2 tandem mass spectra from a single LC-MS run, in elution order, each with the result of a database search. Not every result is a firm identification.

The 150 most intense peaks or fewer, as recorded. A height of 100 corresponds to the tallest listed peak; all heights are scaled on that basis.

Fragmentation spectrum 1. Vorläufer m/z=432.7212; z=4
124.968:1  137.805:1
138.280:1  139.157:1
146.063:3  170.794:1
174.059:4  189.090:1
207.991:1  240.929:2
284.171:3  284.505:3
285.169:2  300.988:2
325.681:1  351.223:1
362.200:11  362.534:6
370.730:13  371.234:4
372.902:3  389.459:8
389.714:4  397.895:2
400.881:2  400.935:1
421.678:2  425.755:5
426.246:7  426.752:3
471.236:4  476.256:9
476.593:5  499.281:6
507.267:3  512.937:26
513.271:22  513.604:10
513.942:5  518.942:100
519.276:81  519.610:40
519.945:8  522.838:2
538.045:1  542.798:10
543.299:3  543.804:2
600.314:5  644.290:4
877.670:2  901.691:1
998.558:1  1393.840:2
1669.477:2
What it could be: not identified
Observed mass: 1726.856 Da

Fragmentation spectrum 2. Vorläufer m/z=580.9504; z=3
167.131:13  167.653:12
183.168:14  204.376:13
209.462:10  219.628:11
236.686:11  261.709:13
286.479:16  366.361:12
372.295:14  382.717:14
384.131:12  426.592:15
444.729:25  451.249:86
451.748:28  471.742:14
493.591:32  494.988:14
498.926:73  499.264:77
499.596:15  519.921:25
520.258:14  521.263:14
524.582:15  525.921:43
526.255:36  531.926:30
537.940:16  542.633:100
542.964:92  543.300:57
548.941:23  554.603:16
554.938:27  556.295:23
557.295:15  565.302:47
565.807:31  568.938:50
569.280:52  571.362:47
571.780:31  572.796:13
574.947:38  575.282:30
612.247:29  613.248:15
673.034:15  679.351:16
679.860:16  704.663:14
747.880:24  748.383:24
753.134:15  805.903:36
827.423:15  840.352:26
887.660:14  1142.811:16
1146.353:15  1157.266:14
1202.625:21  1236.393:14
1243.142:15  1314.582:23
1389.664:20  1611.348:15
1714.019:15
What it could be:
1) MDHLDIDHNKKIDF | 90%
Molecular formula: C76H117N21O24S; Bond coverage: 5 of 13; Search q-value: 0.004; From protein: Filaggrin (FLG, P20930); Organism: Homo sapiens; Observed mass: 1739.829 Da
Annotated peaks: 382.717 is y6 2+, 384.131 is b3, 451.249 is y7 2+, 451.748 is y7 2+ iso1, 498.926 is y12 3+, 499.264 is y12 3+ iso1, 499.596 is y12 3+ iso2, 556.295 is y9-H2O 2+, 565.302 is y9 2+, 565.807 is y9 2+ iso1, 574.947 is precursor-H2O 3+, 575.282 is precursor-H2O 3+ iso1, 612.247 is b5, 613.248 is b5 iso1, 679.351 is y11 2+, 747.880 is y12 2+, 748.383 is y12 2+ iso1, 840.352 is b7

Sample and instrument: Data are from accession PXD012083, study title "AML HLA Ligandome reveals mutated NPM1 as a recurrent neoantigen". The material is from Homo sapiens. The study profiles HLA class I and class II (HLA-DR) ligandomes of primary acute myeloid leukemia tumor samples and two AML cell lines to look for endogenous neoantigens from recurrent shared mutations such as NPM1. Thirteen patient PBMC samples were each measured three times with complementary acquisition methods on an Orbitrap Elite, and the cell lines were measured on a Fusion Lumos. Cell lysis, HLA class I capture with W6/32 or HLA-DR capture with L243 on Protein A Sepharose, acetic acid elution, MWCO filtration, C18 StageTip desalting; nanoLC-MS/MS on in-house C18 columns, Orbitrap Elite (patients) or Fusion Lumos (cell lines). Sample conditions: material: peripheral blood mononuclear cells; clinical group: acute myeloid leukemia; extract: HLA-bound peptides (immunoprecipitation). Peptides analyzed as is, no protease digest. Fragmentation mode: CID.